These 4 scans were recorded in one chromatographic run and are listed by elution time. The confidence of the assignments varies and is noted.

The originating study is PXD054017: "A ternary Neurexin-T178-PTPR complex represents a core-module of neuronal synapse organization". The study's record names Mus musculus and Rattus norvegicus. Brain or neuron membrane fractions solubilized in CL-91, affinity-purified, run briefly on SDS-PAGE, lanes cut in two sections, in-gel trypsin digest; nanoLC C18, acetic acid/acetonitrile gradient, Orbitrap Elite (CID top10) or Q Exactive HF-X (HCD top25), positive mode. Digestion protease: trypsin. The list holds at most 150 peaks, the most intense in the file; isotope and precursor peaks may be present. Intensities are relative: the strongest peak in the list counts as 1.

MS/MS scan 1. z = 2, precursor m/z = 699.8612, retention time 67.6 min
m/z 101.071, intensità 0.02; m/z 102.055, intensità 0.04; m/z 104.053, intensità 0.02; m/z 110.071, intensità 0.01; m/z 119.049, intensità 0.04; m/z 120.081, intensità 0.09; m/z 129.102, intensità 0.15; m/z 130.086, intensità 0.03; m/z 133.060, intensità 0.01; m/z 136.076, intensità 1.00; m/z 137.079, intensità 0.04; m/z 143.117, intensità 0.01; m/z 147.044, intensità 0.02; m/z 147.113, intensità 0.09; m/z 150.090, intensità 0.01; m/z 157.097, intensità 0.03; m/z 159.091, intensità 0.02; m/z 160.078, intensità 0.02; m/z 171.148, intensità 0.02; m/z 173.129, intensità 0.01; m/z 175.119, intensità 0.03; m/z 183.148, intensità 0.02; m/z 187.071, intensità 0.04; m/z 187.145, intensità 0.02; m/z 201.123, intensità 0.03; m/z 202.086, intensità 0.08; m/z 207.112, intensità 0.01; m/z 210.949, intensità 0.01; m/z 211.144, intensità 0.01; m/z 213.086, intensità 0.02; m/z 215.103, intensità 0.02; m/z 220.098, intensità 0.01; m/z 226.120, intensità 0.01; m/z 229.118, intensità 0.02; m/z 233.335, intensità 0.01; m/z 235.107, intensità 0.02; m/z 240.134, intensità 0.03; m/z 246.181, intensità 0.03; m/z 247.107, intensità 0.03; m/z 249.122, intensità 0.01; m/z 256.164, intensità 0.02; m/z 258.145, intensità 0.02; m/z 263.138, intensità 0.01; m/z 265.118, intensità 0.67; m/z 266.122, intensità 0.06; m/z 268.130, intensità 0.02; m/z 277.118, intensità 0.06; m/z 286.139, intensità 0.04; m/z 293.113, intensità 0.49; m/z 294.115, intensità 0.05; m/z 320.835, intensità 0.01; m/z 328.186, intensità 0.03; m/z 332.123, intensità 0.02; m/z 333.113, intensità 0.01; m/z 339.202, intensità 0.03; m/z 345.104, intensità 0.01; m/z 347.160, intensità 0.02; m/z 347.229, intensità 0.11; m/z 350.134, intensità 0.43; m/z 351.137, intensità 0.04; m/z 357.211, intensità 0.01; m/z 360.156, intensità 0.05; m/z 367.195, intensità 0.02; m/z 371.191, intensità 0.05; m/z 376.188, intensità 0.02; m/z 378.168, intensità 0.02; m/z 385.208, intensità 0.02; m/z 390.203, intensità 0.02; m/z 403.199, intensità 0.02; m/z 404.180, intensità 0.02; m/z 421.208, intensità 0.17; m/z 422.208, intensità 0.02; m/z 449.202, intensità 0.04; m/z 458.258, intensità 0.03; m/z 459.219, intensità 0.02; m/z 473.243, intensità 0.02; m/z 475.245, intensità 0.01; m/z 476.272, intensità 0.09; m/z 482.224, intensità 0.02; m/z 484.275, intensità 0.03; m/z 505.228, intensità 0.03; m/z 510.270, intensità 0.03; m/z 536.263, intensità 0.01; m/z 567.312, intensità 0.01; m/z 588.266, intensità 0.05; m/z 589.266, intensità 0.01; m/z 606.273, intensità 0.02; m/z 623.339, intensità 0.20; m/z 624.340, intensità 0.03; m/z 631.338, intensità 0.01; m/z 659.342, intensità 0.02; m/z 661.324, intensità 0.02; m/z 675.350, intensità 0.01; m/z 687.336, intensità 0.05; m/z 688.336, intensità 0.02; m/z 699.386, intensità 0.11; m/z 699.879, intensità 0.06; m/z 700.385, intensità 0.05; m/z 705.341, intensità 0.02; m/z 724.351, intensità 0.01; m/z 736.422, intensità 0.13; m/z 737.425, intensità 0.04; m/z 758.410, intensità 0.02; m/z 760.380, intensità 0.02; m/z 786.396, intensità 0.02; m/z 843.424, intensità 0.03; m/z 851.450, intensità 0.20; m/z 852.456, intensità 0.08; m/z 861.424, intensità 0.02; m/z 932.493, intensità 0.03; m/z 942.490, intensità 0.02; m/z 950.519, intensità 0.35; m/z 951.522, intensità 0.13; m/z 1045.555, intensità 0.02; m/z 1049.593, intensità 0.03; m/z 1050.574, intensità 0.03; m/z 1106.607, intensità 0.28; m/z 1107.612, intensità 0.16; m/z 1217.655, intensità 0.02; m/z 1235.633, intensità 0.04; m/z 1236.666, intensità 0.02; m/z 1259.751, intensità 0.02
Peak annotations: [(147.113, "y1 +K"), (246.181, "y2 +V"), (347.229, "y3 +T"), (476.272, "y4 +Q[Deamidated]"), (623.339, "y5 +F"), (736.422, "y6 +I"), (851.450, "y7 +D"), (950.519, "y8 +V"), (1049.593, "y9 +V"), (1106.607, "y10 +G"), (293.113, "b2 +YE"), (350.134, "b3 +G"), (449.202, "b4 +V"), (129.102, "y1-H2O"), (130.086, "y1-NH3"), (458.258, "y4-H2O"), (332.123, "b3-H2O"), (265.118, "a2"), (421.208, "a4"), (157.097, "int. GV"), (173.129, "int. TV-CO"), (187.071, "int. EG"), (201.123, "int. TV"), (215.103, "int. VD"), (229.118, "int. DI"), (249.122, "int. FQ[Deamidated]-CO"), (256.164, "int. GVV"), (268.130, "int. EGV-H2O"), (277.118, "int. FQ[Deamidated]"), (286.139, "int. EGV"), (328.186, "int. VDI"), (360.156, "int. FQ[Deamidated]T-H2O"), (371.191, "int. GVVD"), (376.188, "int. DIF"), (378.168, "int. FQ[Deamidated]T"), (385.208, "int. EGVV"), (390.203, "int. IFQ[Deamidated]"), (505.228, "int. DIFQ[Deamidated]"), (102.055, "imm. E"), (120.081, "imm. F"), (136.076, "imm. Y"), (137.079, "imm. Y M+1"), (266.122, "a2 M+1"), (294.115, "b2 M+1"), (351.137, "b3 M+1"), (422.208, "a4 M+1"), (624.340, "y5 M+1"), (737.425, "y6 M+1"), (852.456, "y7 M+1"), (951.522, "y8 M+1"), (1107.612, "y10 M+1")]
Top hit: YEGVVDIFQ[Deamidated]TVK (near certain, 99%)
Mass error: -0.0 ppm; Bonds covered: 10 of 11; Order not shown by the fragments: Y1-E2

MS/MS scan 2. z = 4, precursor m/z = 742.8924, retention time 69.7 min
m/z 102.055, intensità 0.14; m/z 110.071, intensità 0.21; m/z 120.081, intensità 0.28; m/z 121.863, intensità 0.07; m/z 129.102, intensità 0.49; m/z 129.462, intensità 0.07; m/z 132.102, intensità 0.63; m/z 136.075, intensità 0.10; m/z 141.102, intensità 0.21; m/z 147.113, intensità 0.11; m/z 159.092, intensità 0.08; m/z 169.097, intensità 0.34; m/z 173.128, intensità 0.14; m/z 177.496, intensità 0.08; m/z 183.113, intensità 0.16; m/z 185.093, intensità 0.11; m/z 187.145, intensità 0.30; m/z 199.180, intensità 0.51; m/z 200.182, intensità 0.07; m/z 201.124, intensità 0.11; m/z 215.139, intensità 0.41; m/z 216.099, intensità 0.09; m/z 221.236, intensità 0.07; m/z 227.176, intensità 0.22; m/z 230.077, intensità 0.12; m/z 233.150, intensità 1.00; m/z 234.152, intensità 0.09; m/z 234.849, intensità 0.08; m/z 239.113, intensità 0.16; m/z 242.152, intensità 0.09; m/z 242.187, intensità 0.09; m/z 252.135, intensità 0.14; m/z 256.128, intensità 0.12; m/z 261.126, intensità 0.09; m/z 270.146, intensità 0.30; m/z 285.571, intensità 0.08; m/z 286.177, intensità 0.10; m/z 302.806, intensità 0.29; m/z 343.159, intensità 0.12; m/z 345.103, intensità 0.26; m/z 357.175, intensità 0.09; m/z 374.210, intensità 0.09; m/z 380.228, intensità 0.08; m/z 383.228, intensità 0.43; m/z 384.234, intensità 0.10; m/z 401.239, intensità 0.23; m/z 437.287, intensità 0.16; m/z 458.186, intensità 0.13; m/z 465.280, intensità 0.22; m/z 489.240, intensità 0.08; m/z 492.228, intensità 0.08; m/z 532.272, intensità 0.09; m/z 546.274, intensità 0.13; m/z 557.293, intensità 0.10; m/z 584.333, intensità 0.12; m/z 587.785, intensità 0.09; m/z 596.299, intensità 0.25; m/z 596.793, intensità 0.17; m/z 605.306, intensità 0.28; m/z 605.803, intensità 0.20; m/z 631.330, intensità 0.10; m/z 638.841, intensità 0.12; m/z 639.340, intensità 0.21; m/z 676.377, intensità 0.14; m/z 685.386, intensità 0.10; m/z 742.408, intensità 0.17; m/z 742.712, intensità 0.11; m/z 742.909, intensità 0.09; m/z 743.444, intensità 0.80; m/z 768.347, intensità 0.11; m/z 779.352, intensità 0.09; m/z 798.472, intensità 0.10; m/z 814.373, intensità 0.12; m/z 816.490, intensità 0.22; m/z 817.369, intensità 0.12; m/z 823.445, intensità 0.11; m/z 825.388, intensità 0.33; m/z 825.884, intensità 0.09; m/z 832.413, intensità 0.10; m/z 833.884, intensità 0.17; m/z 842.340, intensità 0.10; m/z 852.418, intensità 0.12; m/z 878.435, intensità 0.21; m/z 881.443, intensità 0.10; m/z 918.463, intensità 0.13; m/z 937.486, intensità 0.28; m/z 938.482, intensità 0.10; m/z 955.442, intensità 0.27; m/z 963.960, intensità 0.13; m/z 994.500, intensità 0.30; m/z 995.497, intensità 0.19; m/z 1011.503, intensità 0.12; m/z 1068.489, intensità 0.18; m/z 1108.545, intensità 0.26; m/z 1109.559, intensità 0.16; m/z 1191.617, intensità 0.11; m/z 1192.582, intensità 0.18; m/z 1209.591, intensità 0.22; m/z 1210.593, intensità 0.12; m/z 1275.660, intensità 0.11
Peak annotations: [(132.102, "y1 +L"), (233.150, "y2 +T"), (401.239, "y4 +PA"), (816.490, "y8"), (227.176, "b2 +II"), (465.280, "b4 +TH"), (676.377, "b6 +PN"), (823.445, "b7 +F"), (937.486, "b8 +N"), (994.500, "b9 +G"), (1108.545, "b10 +N"), (1209.591, "b11 +T"), (605.306, "b11^2"), (833.884, "b15^2"), (963.960, "b17^2 +IM[Oxidation]"), (215.139, "y2-H2O"), (286.177, "y3-H2O"), (383.228, "y4-H2O"), (557.293, "y6-H2O"), (798.472, "y8-H2O"), (489.240, "b9-NH3^2"), (546.274, "b10-NH3^2"), (1192.582, "b11-NH3"), (596.299, "b11-H2O^2"), (596.793, "b11-NH3^2"), (825.388, "b15-NH3^2"), (881.443, "b16-H2O^2"), (955.442, "b17-NH3^2"), (1011.503, "b18-H2O^2"), (1275.660, "b23-H2O^2"), (199.180, "a2"), (437.287, "a4"), (141.102, "int. PA-CO"), (169.097, "int. PA"), (173.128, "int. LS-CO"), (183.113, "int. LS-H2O"), (185.093, "int. SP"), (201.124, "int. LS"), (216.099, "int. NT"), (230.077, "int. DN"), (239.113, "int. TH"), (242.187, "int. IK"), (252.135, "int. PAT-H2O"), (256.128, "int. SPA"), (261.126, "int. IM[Oxidation]"), (270.146, "int. PAT"), (343.159, "int. LDN"), (345.103, "int. DND"), (357.175, "int. SPAT"), (374.210, "int. IM[Oxidation]L"), (458.186, "int. LDND"), (110.071, "imm. H"), (120.081, "imm. F"), (200.182, "a2 M+1"), (234.152, "y2 M+1"), (384.234, "y4-H2O M+1"), (605.803, "b11^2 M+1"), (825.884, "b15-NH3^2 M+1"), (938.482, "b8 M+1"), (995.497, "b9 M+1"), (1210.593, "b11 M+1")]
Top hit: IITHPNFNGNTLDNDIM[Oxidation]LIKLSSPATL (near certain, 99%)
Mass error: +1.0 ppm; Bonds covered: 14 of 26; Order not shown by the fragments: T3-H4, P5-N6, L12-D15, I16-M17, K20-S23, P24-A25

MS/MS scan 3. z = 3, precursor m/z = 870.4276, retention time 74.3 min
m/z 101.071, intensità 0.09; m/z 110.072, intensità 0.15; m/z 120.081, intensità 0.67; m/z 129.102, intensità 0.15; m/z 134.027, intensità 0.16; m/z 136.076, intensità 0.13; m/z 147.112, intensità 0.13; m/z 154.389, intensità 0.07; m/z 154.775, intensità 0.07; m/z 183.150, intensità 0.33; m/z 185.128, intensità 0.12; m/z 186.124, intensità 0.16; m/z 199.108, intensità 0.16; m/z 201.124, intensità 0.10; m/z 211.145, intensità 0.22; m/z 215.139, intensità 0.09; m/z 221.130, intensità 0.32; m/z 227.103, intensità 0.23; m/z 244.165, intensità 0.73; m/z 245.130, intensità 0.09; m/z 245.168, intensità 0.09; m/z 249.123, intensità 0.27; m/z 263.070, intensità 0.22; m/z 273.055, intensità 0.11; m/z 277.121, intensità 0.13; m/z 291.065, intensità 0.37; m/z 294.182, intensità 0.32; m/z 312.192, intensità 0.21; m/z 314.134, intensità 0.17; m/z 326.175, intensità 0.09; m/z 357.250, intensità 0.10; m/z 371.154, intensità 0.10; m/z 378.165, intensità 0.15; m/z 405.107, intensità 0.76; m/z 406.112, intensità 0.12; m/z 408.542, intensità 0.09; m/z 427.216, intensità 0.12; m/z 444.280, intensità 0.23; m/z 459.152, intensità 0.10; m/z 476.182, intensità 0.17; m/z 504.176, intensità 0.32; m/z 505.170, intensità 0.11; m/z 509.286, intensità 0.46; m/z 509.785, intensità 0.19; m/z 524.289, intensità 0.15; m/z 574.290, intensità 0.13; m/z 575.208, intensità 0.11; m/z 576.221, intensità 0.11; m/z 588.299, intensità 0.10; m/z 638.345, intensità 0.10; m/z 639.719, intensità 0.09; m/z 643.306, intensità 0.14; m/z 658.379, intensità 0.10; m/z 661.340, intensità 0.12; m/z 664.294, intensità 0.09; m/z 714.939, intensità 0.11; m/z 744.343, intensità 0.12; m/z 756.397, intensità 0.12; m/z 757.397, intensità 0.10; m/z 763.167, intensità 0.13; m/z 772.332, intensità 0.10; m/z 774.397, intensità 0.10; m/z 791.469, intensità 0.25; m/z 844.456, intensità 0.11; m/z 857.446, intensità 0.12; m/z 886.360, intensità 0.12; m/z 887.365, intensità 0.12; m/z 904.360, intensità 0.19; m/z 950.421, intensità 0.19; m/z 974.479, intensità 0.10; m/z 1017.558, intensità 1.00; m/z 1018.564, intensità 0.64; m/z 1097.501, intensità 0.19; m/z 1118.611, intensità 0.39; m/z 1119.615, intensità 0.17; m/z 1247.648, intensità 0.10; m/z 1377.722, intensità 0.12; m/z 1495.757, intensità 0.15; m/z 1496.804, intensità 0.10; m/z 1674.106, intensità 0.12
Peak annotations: [(147.112, "y1 +K"), (244.165, "y2 +P"), (357.250, "y3 +L"), (444.280, "y4 +S"), (791.469, "y7 +SFI"), (1017.558, "y9 +PE"), (509.286, "y9^2"), (1118.611, "y10 +T"), (1247.648, "y11 +E"), (1495.757, "y13 +TF"), (405.107, "b3 +C[Carbamidomethyl]EN[Deamidated]"), (504.176, "b4 +V"), (575.208, "b5 +A"), (904.360, "b8 +TLD"), (129.102, "y1-H2O"), (844.456, "y15-H2O^2"), (886.360, "b8-H2O"), (476.182, "a4"), (183.150, "int. PI-CO"), (199.108, "int. TP"), (201.124, "int. IS"), (211.145, "int. PI"), (215.139, "int. TL"), (221.130, "int. TF-CO"), (227.103, "int. PE"), (249.123, "int. TF"), (294.182, "int. PIT-H2O"), (312.192, "int. PIT"), (314.134, "int. PES"), (378.165, "int. TFE"), (427.216, "int. TLDP"), (588.299, "int. PITFE"), (120.081, "imm. F"), (245.168, "y2 M+1"), (406.112, "b3 M+1"), (509.785, "y9^2 M+1"), (887.365, "b8-H2O M+1"), (1018.564, "y9 M+1"), (1119.615, "y10 M+1")]
Top hit: C[Carbamidomethyl]EN[Deamidated]VATLDPITFETPESFISLPK (likely, 80%)

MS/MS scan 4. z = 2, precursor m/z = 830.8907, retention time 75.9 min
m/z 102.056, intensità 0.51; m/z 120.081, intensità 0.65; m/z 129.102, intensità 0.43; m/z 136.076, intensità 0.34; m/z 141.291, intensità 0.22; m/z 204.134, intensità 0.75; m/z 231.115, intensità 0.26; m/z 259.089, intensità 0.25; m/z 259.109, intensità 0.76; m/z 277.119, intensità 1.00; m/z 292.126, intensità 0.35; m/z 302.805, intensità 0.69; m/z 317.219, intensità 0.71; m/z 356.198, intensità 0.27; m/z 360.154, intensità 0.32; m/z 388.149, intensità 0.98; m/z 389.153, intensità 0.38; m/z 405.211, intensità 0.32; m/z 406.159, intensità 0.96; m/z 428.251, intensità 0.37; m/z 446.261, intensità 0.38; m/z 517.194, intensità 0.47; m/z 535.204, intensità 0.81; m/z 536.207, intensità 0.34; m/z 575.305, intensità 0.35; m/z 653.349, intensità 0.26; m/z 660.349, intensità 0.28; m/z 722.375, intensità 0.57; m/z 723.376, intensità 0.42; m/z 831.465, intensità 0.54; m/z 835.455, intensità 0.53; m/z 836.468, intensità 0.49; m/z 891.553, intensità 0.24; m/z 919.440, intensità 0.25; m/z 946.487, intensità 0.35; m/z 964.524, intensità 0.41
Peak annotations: [(204.134, "y2 +GK"), (317.219, "y3 +L"), (446.261, "y4 +E"), (575.305, "y5 +E"), (722.375, "y6 +F"), (835.455, "y7 +L"), (277.119, "b2 +[Formyl]-FT"), (406.159, "b3 +E"), (535.204, "b4 +E"), (129.102, "y1-H2O"), (428.251, "y4-H2O"), (946.487, "y8-NH3"), (259.109, "b2-H2O"), (388.149, "b3-H2O"), (517.194, "b4-H2O"), (405.211, "int. YQL"), (102.056, "imm. E"), (120.081, "imm. F"), (136.076, "imm. Y"), (389.153, "b3-H2O M+1"), (536.207, "b4 M+1"), (723.376, "y6 M+1")]
Top hit: [Formyl]-FTEEYQLFEELGK (very likely, 90%)
Mass error: +0.0 ppm; Bonds covered: 9 of 12; Order not shown by the fragments: F1-T2, Y5-Q6, G12-K13